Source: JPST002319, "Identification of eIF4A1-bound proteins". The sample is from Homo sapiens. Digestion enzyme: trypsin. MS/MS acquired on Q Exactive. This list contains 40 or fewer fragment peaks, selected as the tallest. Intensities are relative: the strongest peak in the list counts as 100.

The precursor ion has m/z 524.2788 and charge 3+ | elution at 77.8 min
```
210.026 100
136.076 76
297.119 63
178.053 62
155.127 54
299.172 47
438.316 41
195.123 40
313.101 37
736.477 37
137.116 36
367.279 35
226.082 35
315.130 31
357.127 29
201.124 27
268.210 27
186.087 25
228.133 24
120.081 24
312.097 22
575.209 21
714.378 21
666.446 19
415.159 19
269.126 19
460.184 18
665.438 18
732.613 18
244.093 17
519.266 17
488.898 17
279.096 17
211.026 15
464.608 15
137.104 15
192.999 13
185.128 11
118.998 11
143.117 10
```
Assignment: ENAYDLEANLAVLK[Label:13C(6)15N(2)] [0.99]
Chemical formula: C63[13C]6H111N15[15N]2O24 | Precursor mass error: +1.0 ppm | Intensity explained: 47% | Bonds covered: 8 of 13 | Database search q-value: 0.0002 | Organism: Homo sapiens | Neutral mass: 1569.815 Da
Annotated peaks:
```
210.026 100 "?"
136.076 76 "imm Y"
297.119 63 "b3-H2O"
178.053 62 "?"
155.127 54 "y1"
299.172 47 "internal ANL"
438.316 41 "y4"
195.123 40 "?"
313.101 37 "?"
736.477 37 "y7"
137.116 36 "y1-H2O"
367.279 35 "y3"
226.082 35 "b2-H2O"
315.130 31 "b3"
357.127 29 "?"
201.124 27 "?"
268.210 27 "y2"
186.087 25 "?"
228.133 24 "?"
120.081 24 "?"
312.097 22 "?"
575.209 21 "b5-H2O"
714.378 21 "?"
666.446 19 "?"
415.159 19 "?"
269.126 19 "?"
460.184 18 "b4-H2O"
665.438 18 "y6"
732.613 18 "?"
244.093 17 "b2"
519.266 17 "?"
488.898 17 "?"
279.096 17 "?"
211.026 15 "?"
464.608 15 "?"
137.104 15 "?"
192.999 13 "?"
185.128 11 "?"
118.998 11 "?"
143.117 10 "?"
```